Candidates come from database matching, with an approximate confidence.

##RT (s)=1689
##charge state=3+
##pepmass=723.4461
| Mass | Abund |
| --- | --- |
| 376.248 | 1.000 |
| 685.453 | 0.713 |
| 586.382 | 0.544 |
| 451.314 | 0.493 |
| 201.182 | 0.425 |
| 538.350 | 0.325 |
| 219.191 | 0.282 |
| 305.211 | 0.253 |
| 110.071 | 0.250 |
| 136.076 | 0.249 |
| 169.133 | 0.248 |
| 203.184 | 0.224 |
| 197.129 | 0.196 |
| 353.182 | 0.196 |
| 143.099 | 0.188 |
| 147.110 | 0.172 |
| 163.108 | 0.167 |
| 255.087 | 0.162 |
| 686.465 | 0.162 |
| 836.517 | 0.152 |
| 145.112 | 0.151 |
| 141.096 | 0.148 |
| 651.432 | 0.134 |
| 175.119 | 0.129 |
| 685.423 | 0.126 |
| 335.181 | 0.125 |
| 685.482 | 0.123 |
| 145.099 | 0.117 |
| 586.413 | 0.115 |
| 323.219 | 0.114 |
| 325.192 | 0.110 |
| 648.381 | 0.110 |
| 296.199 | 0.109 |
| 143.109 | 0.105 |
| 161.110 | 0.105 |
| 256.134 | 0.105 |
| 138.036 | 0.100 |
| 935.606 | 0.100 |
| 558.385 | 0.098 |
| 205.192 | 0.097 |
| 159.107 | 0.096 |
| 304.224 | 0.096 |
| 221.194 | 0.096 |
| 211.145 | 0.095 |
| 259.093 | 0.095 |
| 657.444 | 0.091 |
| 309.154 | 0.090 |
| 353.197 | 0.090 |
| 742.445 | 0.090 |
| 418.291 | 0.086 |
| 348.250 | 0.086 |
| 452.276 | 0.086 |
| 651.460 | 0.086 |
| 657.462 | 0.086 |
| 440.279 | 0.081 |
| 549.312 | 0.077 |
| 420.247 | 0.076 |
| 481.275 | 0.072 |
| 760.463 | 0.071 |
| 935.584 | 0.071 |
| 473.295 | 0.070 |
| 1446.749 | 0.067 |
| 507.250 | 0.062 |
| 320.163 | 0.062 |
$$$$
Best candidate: [iTRAQ8plex]-APLVPPGTPVVNALSK[iTRAQ8plex]
Estimated confidence: high
Runners-up: none in contention
Modifications: an iTRAQ 8-plex tag on the N-terminus and an iTRAQ 8-plex tag on K16
Molecular formula: C86[13C]14H170N24[15N]2O26
Precursor error: -1.2 ppm
Cleavages seen: 9 of 15
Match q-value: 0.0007
Precursor neutral mass: 2167.316 Da
Order not shown by the fragments: P5-V10, N12-A13
Explained peaks: b1 (376.248) | b4 (685.453) | b3 (586.382) | y1 (451.314) | y2 (538.350) | tag ion (305.211) | internal PPGT (353.182) | y5 (836.517) | y3 (651.432) | a3 (558.385) | y12++ (742.445) | a1 (348.250) | a4 (657.462) | internal PVVNA (481.275) | y6 (935.584) | b2 (473.295)

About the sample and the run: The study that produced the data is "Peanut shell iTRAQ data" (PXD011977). The specimen is from Arachis hypogaea. Sample details: run type: fraction series; material: shell; extract: high-pH reversed-phase peptide fraction; itraq channels: mixed treatment conditions. The proteins had been digested by trypsin. The instrument in this experiment was TripleTOF 5600.